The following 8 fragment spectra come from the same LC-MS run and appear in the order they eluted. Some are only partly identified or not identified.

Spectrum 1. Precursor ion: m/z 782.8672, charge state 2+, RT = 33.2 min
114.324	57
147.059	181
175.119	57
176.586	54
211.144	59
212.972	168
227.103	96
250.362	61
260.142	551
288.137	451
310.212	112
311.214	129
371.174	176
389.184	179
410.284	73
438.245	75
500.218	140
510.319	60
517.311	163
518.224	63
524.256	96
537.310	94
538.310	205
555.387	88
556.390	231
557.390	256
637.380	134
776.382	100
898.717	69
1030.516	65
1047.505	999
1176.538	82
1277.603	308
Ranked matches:
* C[Propionamide]LTEPSSGSDAASIR (90%)
Modifications: propionamide on C1
Monoisotopic mass: 1563.7199 Da
Bonds covered: 6 of 14
Species: Bos taurus
Assignments: y11 = 1047.505, a2 = 260.142, b2 = 288.137, y13 = 1277.603, a1 = 147.059, b3 = 389.184, b3-18 = 371.174, y5 = 517.311, b4-18 = 500.218, y8 = 776.382, y11^2 = 524.256, int. EP = 227.103, y12 = 1176.538, b4 = 518.224, y1 = 175.119

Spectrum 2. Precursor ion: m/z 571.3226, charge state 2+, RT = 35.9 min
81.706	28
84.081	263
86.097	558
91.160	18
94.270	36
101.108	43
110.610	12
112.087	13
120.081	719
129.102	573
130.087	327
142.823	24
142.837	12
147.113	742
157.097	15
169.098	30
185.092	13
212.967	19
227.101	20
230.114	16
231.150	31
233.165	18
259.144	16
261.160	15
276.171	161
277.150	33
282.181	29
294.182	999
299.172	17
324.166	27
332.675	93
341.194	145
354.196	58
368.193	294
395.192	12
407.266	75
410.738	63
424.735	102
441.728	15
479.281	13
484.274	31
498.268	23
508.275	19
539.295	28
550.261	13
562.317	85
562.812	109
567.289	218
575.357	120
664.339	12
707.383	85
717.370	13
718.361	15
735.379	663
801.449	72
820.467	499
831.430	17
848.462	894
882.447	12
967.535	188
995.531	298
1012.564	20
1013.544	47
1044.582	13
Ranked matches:
* PSRPEPAIFK (99%)
Modifications: none
Monoisotopic mass: 1140.6291 Da
Bonds covered: 8 of 9
Species: Bos taurus
Assignments: y2 = 294.182, b8 = 848.462, y1 = 147.113, immonium F = 120.081, b7 = 735.379, y1-18 = 129.102, immonium L/I = 86.097, a8 = 820.467, y1-17 = 130.087, b9 = 995.531, b7^2 = 368.193, immonium K-17 = 84.081, b5 = 567.289, a9 = 967.535, y2-18 = 276.171, b3 = 341.194, y5 = 575.357, precursor-17^2 = 562.812, b8^2 = 424.735, b6^2 = 332.675, a7 = 707.383, precursor-18^2 = 562.317, y3 = 407.266, y7 = 801.449, immonium K = 101.108, int. PA = 169.098, int. PAI = 282.181, a5 = 539.295, b3-17 = 324.166, b9^2 = 498.268, int. PE = 227.101, int. PEPAI = 508.275, int. IF-28 = 233.165, b8-17 = 831.430, a2 = 157.097, int. IF = 261.160, b7-18 = 717.370, immonium R-17 = 112.087, b2 = 185.092, y9 = 1044.582, b5-17 = 550.261, y8^2 = 479.281, b6 = 664.339, int. PEPA = 395.192

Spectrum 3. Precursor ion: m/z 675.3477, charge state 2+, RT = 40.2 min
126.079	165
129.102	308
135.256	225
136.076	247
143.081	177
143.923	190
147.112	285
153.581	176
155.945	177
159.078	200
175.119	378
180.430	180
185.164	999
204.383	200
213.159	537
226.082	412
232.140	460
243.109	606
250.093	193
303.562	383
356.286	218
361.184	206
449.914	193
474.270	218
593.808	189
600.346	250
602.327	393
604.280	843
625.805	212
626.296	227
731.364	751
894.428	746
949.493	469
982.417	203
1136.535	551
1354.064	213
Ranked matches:
* VLNQYEQLEGR picked at isotope +1 (99%)
Modifications: none
Monoisotopic mass: 1347.6783 Da
Bonds covered: 8 of 10
Species: Bos taurus
Assignments: a2 = 185.164, y6 = 731.364, y7 = 894.428, int. NQ = 243.109, y9 = 1136.535, b2 = 213.159, y2 = 232.140, y5 = 602.327, y1 = 175.119, immonium Y = 136.076, y4 = 474.270, y3 = 361.184

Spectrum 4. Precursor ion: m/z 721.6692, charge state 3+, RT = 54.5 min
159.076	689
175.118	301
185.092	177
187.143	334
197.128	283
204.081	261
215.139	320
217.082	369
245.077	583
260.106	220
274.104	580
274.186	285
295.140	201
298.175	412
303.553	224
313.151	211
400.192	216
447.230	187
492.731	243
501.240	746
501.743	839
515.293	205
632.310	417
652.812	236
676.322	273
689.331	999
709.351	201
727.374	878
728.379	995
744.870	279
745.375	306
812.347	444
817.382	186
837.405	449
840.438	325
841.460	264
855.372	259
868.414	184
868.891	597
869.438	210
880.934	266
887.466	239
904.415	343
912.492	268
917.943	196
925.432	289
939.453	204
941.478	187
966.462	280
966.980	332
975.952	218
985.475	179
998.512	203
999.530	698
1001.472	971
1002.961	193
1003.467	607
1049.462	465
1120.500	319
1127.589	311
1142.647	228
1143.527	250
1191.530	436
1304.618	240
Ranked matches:
* SADESGQALLAAGH[Oxidation]YASDEVR (60%)
Assignments: b2 = 159.076, b3 = 274.104, y9 = 1049.462, y16^2 = 837.405, y11 = 1191.530, y10 = 1120.500, y14^2 isotope = 745.375, y1 = 175.118, y2 = 274.186, y14^2 = 744.870, y6 = 676.322, y17^2 = 880.934, y12 = 1304.618, y12^2 = 652.812, y13^2 = 709.351, y19^2 = 1002.961

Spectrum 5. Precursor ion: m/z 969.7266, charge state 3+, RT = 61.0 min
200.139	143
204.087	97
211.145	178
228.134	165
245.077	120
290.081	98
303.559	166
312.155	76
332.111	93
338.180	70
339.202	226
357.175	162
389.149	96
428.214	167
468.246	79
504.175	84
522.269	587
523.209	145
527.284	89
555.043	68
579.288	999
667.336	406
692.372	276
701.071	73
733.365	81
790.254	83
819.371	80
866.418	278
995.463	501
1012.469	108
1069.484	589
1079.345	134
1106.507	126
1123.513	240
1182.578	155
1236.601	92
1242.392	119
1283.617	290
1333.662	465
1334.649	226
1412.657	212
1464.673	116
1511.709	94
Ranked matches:
* C[Propionamide]DVDNDC[Propionamide]GDYSDEPLQEC[Propionamide]LGPSYR picked at isotope +1 (99%)
Modifications: propionamide on C1, propionamide on C7 and propionamide on C18
Monoisotopic mass: 2905.1477 Da
Bonds covered: 14 of 23
Species: Bos taurus
Assignments: y5 = 579.288, y4 = 522.269, y8 = 995.463, y11 = 1333.662, y11^2 = 667.336, y7 = 866.418, y6 = 692.372, y9 = 1123.513, int. PLQ = 339.202, int. PL = 211.145, b9 = 1079.345, y9-17 = 1106.507, int. DE = 245.077, b10 = 1242.392, b2 = 290.081, b3 = 389.149, int. SDE = 332.111, y10 = 1236.601, b4 = 504.175, int. EPLQ = 468.246, y2 = 338.180

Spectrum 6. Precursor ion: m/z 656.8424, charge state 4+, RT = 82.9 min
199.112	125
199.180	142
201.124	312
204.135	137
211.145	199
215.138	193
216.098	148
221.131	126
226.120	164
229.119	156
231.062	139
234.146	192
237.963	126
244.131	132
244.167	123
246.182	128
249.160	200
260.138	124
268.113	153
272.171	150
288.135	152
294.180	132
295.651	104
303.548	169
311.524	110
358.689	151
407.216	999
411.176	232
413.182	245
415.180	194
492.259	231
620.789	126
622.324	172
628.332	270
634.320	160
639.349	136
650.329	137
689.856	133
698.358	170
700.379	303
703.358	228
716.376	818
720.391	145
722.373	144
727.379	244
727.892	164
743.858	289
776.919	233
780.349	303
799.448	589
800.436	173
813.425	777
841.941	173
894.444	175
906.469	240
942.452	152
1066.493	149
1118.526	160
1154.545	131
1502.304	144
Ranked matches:
* KM[Oxidation]IQWKPWEPLVEEPPASQWK picked at isotope +1 (70%)
* KMIQW[Oxidation]KPWEPLVEEPPASQWK picked at isotope +1 (20%)
Positional isomers that this scan does not fully resolve.
Species: Bos taurus
Assignments for the leading candidate: y7^2 = 407.216, y6 = 716.376, y7 = 813.425, int. PWE = 413.182, b11^2 = 727.379, b12^2 = 776.919, b5 = 703.358, y6-18 = 698.358, y6^2 = 358.689

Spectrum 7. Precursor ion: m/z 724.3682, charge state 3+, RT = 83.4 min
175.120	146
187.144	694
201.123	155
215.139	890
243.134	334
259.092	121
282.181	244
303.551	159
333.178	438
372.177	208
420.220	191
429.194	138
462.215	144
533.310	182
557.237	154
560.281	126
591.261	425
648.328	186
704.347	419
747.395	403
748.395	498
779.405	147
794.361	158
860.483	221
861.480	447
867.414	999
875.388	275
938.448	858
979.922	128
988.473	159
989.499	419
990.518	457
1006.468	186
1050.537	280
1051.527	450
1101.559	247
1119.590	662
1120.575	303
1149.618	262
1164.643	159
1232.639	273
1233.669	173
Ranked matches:
* FGISANDTSILIAYIEEGEK picked at isotope +1 (90%)
Modifications: none
Monoisotopic mass: 2169.0841 Da
Bonds covered: 8 of 19
Species: Bos taurus
Assignments: y7 = 867.414, int. IE-28 = 215.139, y8 = 938.448, b11 = 1119.590, y9 = 1051.527, y3 = 333.178, y5 = 591.261, y6 = 704.347, int. IE = 243.134, b9-18 = 875.388, b12 = 1232.639, b11-18 = 1101.559, int. IEE = 372.177, b10 = 1006.468, b10-18 = 988.473, int. IS = 201.123, y4 = 462.215, int. EE = 259.092

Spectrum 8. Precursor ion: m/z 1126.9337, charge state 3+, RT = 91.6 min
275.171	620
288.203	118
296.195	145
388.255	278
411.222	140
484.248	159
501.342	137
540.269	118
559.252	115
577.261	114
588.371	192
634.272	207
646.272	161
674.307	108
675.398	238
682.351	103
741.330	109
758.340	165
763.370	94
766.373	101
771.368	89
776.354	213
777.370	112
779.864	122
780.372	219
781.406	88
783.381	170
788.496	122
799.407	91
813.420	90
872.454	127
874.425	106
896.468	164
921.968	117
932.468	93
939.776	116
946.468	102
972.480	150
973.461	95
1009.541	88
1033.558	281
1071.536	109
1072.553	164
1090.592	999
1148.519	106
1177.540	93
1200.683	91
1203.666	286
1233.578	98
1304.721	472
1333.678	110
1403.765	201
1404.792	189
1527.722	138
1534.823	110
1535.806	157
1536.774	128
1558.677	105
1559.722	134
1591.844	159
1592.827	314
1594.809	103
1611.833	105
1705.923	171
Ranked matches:
* EKGFDQAPVVDESGVILGMVTLGNMLSSLLAGK picked at isotope +3 (90%)
Modifications: none
Monoisotopic mass: 3374.7466 Da
Bonds covered: 18 of 32
Species: Bos taurus
Assignments: y11 = 1090.592, y3 = 275.171, y13 = 1304.721, y12 = 1203.666, y10 = 1033.558, y4 = 388.255, y7 = 675.398, b15^2 isotope = 780.372, b7 = 776.354, y14 = 1403.765, y6 = 588.371, b7-18 = 758.340, y16 = 1591.844, b9 = 972.480, int. PVV = 296.195, int. PVVD = 411.222, y5 = 501.342, b15^2 = 779.864, y8 = 788.496, b5-18 = 559.252, b5 = 577.261, y15 = 1534.823, b10 = 1071.536, b15-17^2 = 771.368

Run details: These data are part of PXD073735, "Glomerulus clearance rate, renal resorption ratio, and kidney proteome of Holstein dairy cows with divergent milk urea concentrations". Sample species: Bos taurus. The sample: strain: German Holstein; material: kidney cortex and medulla; medium: total mixed ration, 15% crude protein. Protein cleavage by trypsin. Spectra were acquired on Q Exactive HF.